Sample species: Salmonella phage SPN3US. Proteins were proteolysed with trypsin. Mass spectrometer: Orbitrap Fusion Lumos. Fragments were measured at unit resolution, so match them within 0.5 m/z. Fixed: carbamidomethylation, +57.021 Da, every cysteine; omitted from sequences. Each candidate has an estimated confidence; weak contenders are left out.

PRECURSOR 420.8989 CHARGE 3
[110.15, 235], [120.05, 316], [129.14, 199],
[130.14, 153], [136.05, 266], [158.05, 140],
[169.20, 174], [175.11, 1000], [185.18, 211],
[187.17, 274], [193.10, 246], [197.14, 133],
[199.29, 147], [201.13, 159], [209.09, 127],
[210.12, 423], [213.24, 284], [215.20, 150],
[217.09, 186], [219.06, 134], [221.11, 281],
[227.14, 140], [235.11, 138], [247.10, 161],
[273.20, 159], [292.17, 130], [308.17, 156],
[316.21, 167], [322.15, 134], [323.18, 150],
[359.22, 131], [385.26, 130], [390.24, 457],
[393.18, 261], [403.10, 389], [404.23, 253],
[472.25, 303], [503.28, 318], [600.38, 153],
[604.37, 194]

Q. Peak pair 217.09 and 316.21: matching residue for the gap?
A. Subtraction gives 99.12, which matches the residue mass of valine (V) (99.07).

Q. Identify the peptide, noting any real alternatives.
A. TDVLDLTINTR (prob. 99%)

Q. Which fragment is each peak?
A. y1+ = 175.11, y3+ = 390.24, y4+ = 503.28, y5+ = 604.37, y6++ = 359.22, b2+ = 217.09, b3+ = 316.21